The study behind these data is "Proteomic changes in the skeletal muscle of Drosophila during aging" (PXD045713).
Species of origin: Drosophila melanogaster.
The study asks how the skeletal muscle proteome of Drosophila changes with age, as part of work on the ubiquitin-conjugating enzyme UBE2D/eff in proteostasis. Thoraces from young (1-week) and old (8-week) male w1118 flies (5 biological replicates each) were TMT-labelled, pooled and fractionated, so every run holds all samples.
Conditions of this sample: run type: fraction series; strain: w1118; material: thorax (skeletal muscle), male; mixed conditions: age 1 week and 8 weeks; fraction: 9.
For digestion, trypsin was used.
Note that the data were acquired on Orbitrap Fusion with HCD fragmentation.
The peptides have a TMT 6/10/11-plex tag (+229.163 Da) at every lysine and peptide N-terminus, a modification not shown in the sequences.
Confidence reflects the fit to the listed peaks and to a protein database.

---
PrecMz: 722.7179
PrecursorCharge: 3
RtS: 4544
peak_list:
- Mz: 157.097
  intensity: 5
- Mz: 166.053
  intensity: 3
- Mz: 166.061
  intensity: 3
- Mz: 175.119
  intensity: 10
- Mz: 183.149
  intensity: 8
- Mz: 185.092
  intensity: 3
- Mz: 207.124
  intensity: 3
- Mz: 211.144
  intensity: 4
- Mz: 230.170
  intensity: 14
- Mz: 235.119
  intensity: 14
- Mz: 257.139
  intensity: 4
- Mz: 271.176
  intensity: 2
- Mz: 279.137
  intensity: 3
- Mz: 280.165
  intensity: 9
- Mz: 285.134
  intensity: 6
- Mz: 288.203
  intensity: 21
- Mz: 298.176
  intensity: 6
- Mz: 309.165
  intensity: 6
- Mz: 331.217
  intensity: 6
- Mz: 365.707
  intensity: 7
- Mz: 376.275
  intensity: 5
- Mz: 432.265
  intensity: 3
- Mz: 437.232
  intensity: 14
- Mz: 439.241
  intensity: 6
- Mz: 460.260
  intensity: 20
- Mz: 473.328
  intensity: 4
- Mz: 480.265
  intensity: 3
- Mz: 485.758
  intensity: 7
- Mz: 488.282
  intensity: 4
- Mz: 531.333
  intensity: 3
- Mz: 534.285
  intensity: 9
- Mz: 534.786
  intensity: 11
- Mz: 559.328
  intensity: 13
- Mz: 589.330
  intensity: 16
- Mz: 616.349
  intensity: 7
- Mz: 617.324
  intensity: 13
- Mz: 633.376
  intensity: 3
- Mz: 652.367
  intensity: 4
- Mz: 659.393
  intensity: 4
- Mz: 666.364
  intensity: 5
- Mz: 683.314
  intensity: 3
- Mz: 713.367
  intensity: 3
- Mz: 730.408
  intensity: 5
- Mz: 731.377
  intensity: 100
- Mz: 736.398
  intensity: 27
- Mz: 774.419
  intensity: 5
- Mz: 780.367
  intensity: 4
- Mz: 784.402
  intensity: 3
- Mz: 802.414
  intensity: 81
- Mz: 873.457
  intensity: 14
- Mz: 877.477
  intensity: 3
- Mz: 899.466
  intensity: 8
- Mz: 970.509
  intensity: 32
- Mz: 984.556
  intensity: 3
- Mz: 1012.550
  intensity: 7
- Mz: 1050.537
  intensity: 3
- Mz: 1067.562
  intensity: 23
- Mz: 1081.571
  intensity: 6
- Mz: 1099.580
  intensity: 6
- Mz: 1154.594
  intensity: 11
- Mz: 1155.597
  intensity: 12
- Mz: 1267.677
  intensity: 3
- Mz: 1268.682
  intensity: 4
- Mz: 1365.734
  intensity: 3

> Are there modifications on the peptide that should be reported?
No modifications to list.

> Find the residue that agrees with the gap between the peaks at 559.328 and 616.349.
A difference of 57.021 is observed; it matches glycine (G), residue mass 57.021.

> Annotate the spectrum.
175.119 = y(1), 288.203 = y(2), 488.282 = y(4), 589.330 = y(5), 736.398 = y(6), 873.457 = y(7), 437.232 = y(7)(2+), 970.509 = y(8), 485.758 = y(8)(2+), 1067.562 = y(9), 534.285 = y(9)(2+), 1154.594 = y(10), 1267.677 = y(11), 331.217 = b(1), 460.260 = b(2), 559.328 = b(3), 616.349 = b(4), 731.377 = b(5), 802.414 = b(6), 899.466 = b(7), 1012.550 = b(8), 1099.580 = b(9), 271.176 = y(2)-NH3, 1050.537 = y(9)-NH3, 713.367 = b(5)-H2O, 784.402 = b(6)-H2O, 1081.571 = b(9)-H2O, 432.265 = a(2), 531.333 = a(3), 774.419 = a(6), 984.556 = a(8), 157.097 = internal-VG, 183.149 = internal-PI-CO, 185.092 = internal-SP, 207.124 = internal-PH-CO, 211.144 = internal-PI, 235.119 = internal-PH, 257.139 = internal-HF-CO, 280.165 = internal-PIS-H2O, 285.134 = internal-HF, 298.176 = internal-PIS, 683.314 = internal-PHFTAE, 230.170 = whole tag, 534.786 = y(9)(2+) iso1, 1155.597 = y(10) iso1, 1268.682 = y(11) iso1

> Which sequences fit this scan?
TEVGDAPISPPHFTAELR [99%]

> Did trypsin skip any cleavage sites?
Zero missed sites.

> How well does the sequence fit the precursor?
0.0 ppm, based on a calculated m/z of 722.7179.